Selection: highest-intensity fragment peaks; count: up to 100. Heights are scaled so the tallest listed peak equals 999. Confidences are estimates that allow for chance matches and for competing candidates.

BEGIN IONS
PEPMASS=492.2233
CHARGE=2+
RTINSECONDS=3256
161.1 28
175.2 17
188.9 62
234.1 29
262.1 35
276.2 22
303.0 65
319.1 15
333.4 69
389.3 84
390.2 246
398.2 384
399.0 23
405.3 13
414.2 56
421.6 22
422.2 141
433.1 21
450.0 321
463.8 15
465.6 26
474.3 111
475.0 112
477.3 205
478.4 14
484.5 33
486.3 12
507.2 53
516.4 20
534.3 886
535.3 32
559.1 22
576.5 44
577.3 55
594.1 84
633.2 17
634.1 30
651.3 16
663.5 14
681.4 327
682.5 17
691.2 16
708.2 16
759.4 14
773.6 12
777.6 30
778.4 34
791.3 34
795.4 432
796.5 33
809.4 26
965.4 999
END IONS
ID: GMNFGSGGTR
P(correct): 0.99
Alternative assignments: none close
Precursor mass error: +3.0 ppm
Intensity explained: 69%
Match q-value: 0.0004
Protein's organism: Trichonephila clavipes
Observed mass: 982.432 Da
Residues the ladder does not order: G1-M2
Ion assignments: y6 (534.3), y8 (795.4), y8^2+ (398.2), y7 (681.4), b4 (450.0), y4 (390.2), y5 (477.3), a4 (422.2), b6 (594.1), y8-18^2+ (389.3), y3 (333.4), b3 (303.0), b2 (188.9), b6-17 (577.3), b5 (507.2), y8-17 (778.4), b9-18 (791.3), y8 iso1 (796.5), y6 iso1 (535.3), b7-17 (634.1), a2 (161.1), b9 (809.4), y2 (276.2), b4-17 (433.1), y1 (175.2), y7 iso1 (682.5), b7 (651.3), y5 iso1 (478.4)

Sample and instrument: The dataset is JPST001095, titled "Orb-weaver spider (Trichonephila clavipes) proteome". Source species: Trichonephila clavipes. The peptides come from proteins digested with trypsin. Data acquired on LTQ Orbitrap. Expect fragment mass errors of up to 0.5 m/z.